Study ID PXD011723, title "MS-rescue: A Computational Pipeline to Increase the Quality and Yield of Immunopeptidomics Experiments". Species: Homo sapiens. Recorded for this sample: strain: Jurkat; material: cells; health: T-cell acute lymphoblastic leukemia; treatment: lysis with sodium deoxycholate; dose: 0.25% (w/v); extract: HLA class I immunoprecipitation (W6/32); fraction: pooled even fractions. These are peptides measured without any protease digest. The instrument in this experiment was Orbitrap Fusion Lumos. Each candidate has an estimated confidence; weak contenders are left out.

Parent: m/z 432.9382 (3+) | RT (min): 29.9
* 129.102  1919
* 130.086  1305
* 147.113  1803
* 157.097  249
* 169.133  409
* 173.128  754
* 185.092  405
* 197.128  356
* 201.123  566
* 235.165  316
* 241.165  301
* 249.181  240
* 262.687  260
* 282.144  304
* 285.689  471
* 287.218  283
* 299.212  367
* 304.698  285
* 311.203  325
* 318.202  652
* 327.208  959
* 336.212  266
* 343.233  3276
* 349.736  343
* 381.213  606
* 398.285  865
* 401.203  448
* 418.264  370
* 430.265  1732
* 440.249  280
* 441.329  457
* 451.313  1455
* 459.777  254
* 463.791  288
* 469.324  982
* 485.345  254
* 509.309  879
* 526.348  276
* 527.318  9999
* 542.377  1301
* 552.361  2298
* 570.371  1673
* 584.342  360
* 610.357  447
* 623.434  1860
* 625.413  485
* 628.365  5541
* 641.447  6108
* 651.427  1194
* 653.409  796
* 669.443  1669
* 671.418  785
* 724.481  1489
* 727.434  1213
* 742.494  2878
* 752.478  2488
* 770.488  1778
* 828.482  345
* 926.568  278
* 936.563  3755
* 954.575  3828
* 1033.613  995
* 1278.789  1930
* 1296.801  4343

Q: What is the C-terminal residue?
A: Lysine (K).

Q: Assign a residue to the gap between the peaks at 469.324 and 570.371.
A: Measured gap 101.047 versus residue mass 101.048: a match to threonine (T).

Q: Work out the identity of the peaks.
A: 147.113 -> y1 +K; 343.233 -> y3 +PV; 430.265 -> y4 +S; 527.318 -> y5 +P; 628.365 -> y6 +T; 727.434 -> y7 +V; 828.482 -> y8 +T; 398.285 -> b3 +RLK; 469.324 -> b4 +A; 235.165 -> b4 2+; 570.371 -> b5 +T; 285.689 -> b5 2+; 669.443 -> b6 +V; 770.488 -> b7 +T; 954.575 -> b9 +PS; 129.102 -> y1-H2O; 130.086 -> y1-NH3; 509.309 -> y5-H2O; 610.357 -> y6-H2O; 451.313 -> b4-H2O; 552.361 -> b5-H2O; 651.427 -> b6-H2O; 752.478 -> b7-H2O; 936.563 -> b9-H2O; 1033.613 -> b10-H2O; 441.329 -> a4; 542.377 -> a5; 641.447 -> a6; 742.494 -> a7; 1296.801 -> prec; 157.097 -> PS-CO internal; 169.133 -> PV-CO internal; 173.128 -> TV-CO internal; 185.092 -> PS internal; 197.128 -> PV internal; 201.123 -> TV internal; 282.144 -> PSP internal; 381.213 -> PSPV internal

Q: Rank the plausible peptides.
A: RLKATVTPSPVK - high

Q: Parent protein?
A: Nuclear ubiquitous casein and cyclin-dependent kinase substrate 1 (NUCKS1, Q9H1E3), residues 173 to 184.

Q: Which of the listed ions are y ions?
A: y1, y3, y4, y5, y6, y7 and y8.